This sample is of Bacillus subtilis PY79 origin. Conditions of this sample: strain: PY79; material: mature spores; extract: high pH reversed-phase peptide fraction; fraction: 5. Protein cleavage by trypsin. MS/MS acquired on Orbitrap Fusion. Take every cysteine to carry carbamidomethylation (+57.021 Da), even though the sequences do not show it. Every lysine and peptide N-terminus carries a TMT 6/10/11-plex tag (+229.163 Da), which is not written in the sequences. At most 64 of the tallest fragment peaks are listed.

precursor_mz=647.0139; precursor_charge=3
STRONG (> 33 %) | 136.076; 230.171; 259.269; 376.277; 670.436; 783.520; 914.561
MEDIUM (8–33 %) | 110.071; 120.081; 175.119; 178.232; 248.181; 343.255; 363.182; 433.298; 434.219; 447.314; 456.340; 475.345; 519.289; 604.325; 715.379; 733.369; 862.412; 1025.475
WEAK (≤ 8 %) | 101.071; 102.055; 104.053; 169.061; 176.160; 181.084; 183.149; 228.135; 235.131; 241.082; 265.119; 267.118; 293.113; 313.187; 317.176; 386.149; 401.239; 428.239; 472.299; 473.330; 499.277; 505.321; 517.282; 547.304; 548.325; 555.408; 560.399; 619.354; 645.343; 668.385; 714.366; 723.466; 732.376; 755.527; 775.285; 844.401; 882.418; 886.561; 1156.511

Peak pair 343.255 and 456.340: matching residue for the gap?
Taking the difference yields 113.085, in agreement with leucine or isoleucine (L/I), residue mass 113.084.

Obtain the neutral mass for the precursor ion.
1938.020 Da, obtained as 3 × (m/z − 1.00728).

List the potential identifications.
LIVDLMYEEGLAGMR
How sure: 0.99
Other candidates: -

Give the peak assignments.
E immonium (102.055), M immonium (104.053), Y immonium (136.076), y1 (175.119), intact tag (230.171), internal YE-CO (265.119), internal YE (293.113), b1 (343.255), y3 (363.182), y4 (434.219), b2 (456.340), y5 (547.304), b3 (555.408), y6 (604.325), b4 (670.436), y7 (733.369), a5 (755.527), b5 (783.520), y8-H2O (844.401), y8 (862.412), a6 (886.561), b6 (914.561), y9 (1025.475), y10 (1156.511)

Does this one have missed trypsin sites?
No missed sites.

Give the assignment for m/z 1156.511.
m/z 1156.511 = y10; the last 10 residues (MYEEGLAGMR), charge 1+.

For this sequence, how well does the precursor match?
The calculated m/z comes out at 647.0125, for an error of +2.1 ppm.

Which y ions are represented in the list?
y1, y3, y4, y5, y6, y7, y8, y9 and y10.